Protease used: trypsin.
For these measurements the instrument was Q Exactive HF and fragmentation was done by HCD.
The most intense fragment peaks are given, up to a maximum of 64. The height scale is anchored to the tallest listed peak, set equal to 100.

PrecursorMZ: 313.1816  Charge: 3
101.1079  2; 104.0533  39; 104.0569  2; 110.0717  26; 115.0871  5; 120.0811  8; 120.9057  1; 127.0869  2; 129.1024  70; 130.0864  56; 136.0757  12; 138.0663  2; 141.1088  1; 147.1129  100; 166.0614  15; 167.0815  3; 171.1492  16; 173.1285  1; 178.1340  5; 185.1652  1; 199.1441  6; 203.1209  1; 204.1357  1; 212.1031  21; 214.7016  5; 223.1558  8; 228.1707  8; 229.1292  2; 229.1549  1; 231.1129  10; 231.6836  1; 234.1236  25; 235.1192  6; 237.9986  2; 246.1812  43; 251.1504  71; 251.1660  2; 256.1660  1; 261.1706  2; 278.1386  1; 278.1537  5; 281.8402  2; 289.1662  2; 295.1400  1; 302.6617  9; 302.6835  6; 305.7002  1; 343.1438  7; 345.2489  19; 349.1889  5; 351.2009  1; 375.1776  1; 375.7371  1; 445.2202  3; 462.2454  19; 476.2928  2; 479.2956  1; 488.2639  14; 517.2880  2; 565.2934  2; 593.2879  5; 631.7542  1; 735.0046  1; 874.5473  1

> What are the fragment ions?
y1+ 147.1129; y2+ 246.1812; y3+ 345.2489; y3++ 173.1285; y4+ 476.2928; b2+ 251.1504; b4+ 462.2454; b5+ 593.2879; y1-H2O+ 129.1024; y1-NH3+ 130.0864; y2-H2O+ 228.1707; y2-NH3+ 229.1549; b4-NH3+ 445.2202; a2+ 223.1558; a5+ 565.2934; int. VV-CO 171.1492; int. VV 199.1441; int. PN 212.1031; int. HP 235.1192; int. PNM 343.1438; immonium K 101.1079; immonium M 104.0533; immonium H 110.0717

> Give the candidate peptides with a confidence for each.
1) IHPNMVVK (confidence 0.98)

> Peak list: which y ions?
y1, y2, y3 and y4.

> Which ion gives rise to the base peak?
You are looking at y1+ at m/z 147.1129, which corresponds to the last residue (K), charge 1+.